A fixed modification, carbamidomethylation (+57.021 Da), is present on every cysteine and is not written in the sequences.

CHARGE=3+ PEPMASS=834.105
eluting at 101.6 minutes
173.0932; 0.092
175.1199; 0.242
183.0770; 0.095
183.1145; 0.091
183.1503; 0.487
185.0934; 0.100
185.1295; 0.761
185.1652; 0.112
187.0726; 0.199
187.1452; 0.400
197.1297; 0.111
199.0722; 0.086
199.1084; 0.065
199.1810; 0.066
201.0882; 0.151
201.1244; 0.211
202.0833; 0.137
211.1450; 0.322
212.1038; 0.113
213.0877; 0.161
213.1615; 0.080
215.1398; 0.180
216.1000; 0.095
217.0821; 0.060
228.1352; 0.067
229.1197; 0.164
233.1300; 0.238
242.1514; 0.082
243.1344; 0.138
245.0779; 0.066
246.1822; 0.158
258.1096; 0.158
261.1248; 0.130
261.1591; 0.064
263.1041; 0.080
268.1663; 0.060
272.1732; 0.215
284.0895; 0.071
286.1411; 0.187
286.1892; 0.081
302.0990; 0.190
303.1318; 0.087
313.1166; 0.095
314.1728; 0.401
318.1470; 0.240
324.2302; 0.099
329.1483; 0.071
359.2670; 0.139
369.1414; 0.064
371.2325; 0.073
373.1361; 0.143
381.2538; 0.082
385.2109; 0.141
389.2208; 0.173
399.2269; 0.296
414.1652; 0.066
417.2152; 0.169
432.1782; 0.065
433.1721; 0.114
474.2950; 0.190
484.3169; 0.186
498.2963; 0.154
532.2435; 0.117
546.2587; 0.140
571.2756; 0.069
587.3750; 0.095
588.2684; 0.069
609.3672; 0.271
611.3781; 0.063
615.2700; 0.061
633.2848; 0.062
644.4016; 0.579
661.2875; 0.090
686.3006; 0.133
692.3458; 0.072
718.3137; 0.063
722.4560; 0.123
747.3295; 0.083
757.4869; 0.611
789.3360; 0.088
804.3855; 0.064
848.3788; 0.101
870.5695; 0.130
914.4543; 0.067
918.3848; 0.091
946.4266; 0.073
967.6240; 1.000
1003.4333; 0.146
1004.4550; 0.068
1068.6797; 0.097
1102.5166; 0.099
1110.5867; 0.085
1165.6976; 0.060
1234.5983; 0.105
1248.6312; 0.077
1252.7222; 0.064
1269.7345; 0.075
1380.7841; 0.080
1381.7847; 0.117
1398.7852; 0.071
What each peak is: 246.18 -> y2, 359.27 -> y3, 474.30 -> y4, 587.38 -> y5, 644.40 -> y6, 757.49 -> y7, 870.57 -> y8, 967.62 -> y9, 484.32 -> y9++, 1068.68 -> y10, 1398.79 -> y13, 185.13 -> b2, 314.17 -> b3, 385.21 -> b4, 571.28 -> b6, 686.30 -> b7, 946.43 -> b9, 1003.43 -> b10, 1102.52 -> b11, 1165.70 -> y11-NH3, 1252.72 -> y12-NH3, 1380.78 -> y13-H2O, 258.11 -> int. EAG, 284.09 -> int. GED-H2O, 286.14 -> int. GVE, 302.10 -> int. GED, 303.13 -> int. SNT, 318.15 -> int. PYG, 324.23 -> int. PII, 373.14 -> int. AGED, 381.25 -> int. PIIG, 399.23 -> int. IGLD, 417.22 -> int. PYGV, 432.18 -> int. ESNT, 433.17 -> int. DPYG, 546.26 -> int. PYGVE, 609.37 -> int. PIIGLD, 1381.78 -> y13-H2O 13C
Suggested sequence: ALEAGEDPYGVESNTPIIGLDLVK
Estimated confidence: near certain
Not ruled out: none close
Modified residues: none | Elemental formula: C111H178N26O39 | Share of listed intensity explained: 51% | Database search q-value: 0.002 | Neutral mass: 2499.293 Da

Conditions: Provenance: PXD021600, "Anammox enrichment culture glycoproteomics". The study's record names Candidatus Kuenenia stuttgartensis and Candidatus Brocadia sapporoensis. Digest: trypsin. Setup: Q Exactive, HCD.